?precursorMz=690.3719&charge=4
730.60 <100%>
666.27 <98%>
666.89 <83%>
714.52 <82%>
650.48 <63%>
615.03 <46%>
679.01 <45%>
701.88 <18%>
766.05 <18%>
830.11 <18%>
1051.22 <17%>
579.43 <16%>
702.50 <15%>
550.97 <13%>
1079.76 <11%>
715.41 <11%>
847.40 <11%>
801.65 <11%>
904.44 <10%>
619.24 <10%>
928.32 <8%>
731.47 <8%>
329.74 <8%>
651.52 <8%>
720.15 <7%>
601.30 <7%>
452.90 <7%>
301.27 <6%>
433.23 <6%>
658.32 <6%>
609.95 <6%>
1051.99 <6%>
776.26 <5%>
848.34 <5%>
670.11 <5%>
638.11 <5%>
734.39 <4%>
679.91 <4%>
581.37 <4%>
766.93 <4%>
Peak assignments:
- y4²⁺, 301.27
- y5²⁺, 329.74
- y2, 433.23
- b9²⁺, 550.97
- b10²⁺, 579.43
- y10²⁺, 581.37
- y4, 601.30
- y11²⁺, 609.95
- b11²⁺, 615.03
- y19³⁺, 619.24
- y20³⁺, 638.11
- b12²⁺, 650.48
- y5, 658.32
- y12²⁺, 666.27
- b13²⁺, 679.01
- y13²⁺, 701.88
- b14²⁺, 714.52
- y14²⁺, 730.60
- b5, 734.39
- y15²⁺, 766.05
- y16²⁺, 801.65
- y17²⁺, 830.11
- b6, 847.40
- b6 M+1, 848.34
- b7, 904.44
- y19²⁺, 928.32
- b21²⁺, 1051.22
- b22²⁺, 1079.76
Call: (tmt)-GYP(ox)GNIGPVGAAGAP(ox)GPHGP(ox)VGPAGK(tmt)
Certainty: very low, 35%
Also possible: (tmt)-GYP(ox)GNIGPVGAAGAP(ox)GP(ox)HGPVGPAGK(tmt), very low, 30%
Neutral mass: 2757.458 Da

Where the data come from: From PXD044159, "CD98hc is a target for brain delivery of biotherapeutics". The sample was obtained from Homo sapiens. Peptides were generated by digestion with trypsin. Which instrument and fragmentation? Orbitrap Fusion and CID. MS2 resolution: low (0.5 m/z tolerance).